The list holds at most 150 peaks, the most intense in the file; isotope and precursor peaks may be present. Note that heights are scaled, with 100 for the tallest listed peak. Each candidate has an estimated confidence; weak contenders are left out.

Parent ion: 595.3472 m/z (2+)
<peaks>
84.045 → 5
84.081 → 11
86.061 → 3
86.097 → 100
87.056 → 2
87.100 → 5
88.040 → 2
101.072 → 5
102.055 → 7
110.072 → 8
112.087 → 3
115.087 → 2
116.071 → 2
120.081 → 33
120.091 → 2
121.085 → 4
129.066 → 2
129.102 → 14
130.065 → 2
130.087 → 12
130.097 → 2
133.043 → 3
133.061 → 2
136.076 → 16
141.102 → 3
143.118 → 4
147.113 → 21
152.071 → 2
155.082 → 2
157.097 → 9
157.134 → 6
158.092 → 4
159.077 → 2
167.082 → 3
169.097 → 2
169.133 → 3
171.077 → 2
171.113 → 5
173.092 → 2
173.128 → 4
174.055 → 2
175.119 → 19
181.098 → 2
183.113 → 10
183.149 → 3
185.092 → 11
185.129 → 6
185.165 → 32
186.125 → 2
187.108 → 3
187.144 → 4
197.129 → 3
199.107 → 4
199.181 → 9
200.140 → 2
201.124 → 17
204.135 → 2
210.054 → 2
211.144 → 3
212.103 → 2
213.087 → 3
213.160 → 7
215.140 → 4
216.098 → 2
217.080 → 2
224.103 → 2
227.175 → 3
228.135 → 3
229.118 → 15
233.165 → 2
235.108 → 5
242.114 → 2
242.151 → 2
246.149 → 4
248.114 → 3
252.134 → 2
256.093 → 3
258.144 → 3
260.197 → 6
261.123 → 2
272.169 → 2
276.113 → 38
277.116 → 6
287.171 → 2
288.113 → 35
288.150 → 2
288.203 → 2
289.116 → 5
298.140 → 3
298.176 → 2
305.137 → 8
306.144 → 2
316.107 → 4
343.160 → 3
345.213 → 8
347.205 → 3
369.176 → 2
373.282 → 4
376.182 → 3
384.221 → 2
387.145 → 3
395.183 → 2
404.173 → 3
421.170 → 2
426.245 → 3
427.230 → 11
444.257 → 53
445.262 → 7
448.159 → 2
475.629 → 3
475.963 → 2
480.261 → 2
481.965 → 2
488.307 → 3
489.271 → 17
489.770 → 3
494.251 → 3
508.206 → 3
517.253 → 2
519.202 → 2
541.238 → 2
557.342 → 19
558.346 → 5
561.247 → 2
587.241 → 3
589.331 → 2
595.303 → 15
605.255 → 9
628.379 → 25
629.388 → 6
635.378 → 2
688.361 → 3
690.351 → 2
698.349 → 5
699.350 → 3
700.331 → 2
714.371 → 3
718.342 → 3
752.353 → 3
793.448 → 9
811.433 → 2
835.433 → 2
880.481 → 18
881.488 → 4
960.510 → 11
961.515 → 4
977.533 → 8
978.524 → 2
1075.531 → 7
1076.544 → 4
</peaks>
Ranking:
1. LVPSGTFDILK | 0.99
Calculated mass: 1188.6754 Da; Error: +3.7 ppm; Share of listed intensity explained: 36%; Backbone bonds with an ion: 8 of 10; Protein match: ER membrane protein complex subunit 1 (emc-1, H2L0C0); Position in protein: 900-910; Neutral mass: 1188.680 Da
Explained peaks:
- y1, 147.113
- y2, 260.197
- y3, 373.282
- y4, 488.307
- y5, 635.378
- y7, 793.448
- y8, 880.481
- y9, 977.533
- y9(2+), 489.271
- b2, 213.160
- y1-18, 129.102
- y1-17, 130.087
- y9-17, 960.510
- y9-18(2+), 480.261
- a2, 185.165
- int(PSG-18), 224.103
- int(PSG), 242.114
- int(GTF), 306.144
- int(PSGT), 343.160
- int(GTFD), 421.170
- int(PSGTFD), 605.255
- Imm-K-17, 84.081
- Imm-L/I, 86.097
- Imm-D, 88.040
- Imm-F, 120.081
- Imm-L/I+i, 87.100
- Imm-F+i, 121.085
- y9(2+)+i, 489.770
- y8+i, 881.488
- y9-17+i, 961.515

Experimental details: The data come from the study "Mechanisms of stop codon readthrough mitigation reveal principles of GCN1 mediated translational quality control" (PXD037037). Species in the dataset: Caenorhabditis elegans and Homo sapiens. Protease used: trypsin. The spectra come from Q Exactive HF, and fragmentation was by HCD.